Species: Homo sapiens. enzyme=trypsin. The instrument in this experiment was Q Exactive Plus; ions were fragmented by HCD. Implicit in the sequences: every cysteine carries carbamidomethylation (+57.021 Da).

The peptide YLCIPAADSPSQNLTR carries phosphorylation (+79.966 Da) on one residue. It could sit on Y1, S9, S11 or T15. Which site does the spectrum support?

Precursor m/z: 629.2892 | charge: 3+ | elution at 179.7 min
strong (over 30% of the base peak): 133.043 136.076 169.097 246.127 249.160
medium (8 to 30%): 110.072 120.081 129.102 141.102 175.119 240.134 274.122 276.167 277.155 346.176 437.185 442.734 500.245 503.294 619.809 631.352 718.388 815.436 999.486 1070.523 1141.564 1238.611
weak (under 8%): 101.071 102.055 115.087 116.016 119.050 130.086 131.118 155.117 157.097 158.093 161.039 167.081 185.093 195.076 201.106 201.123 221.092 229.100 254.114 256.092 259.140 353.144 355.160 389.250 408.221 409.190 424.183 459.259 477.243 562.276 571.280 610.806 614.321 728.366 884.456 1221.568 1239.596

The position is S9, as in YLCIPAADS[Phospho]PSQNLTR. The observation of y7 2+ at 408.221, y6 at 718.388 and y7 at 815.436 is consistent with S9 and inconsistent with S11. Agreement with y4 at 503.294, y6 at 718.388 and y7 at 815.436 is found for S9 but not for T15. Ion evidence (b2 at 277.155 and b3 at 437.185) fits S9, not Y1.

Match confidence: confident, 99%
Interpreted peaks: 175.119 y1 +R, 276.167 y2 +T, 389.250 y3 +L, 503.294 y4 +N, 631.352 y5 +Q, 718.388 y6 +S, 815.436 y7 +P, 408.221 y7 2+, 277.155 b2 +YL, 437.185 b3 +C, 158.093 y1-NH3, 614.321 y5-NH3, 884.456 y8-H3PO4, 442.734 y8-H3PO4 2+, 999.486 y9-H3PO4, 500.245 y9-H3PO4 2+, 1070.523 y10-H3PO4, 1141.564 y11-H3PO4, 571.280 y11-H3PO4 2+, 1238.611 y12-H3PO4, 619.809 y12-H3PO4 2+, 249.160 a2, 409.190 a3, 141.102 internal PA-CO, 157.097 internal PS-CO, 167.081 internal PS-H2O, 169.097 internal PA, 185.093 internal PS, 240.134 internal PAA, 246.127 internal LC-CO, 274.122 internal LC, 355.160 internal PAAD, 101.071 immonium Q, 133.043 immonium C(cam), 136.076 immonium Y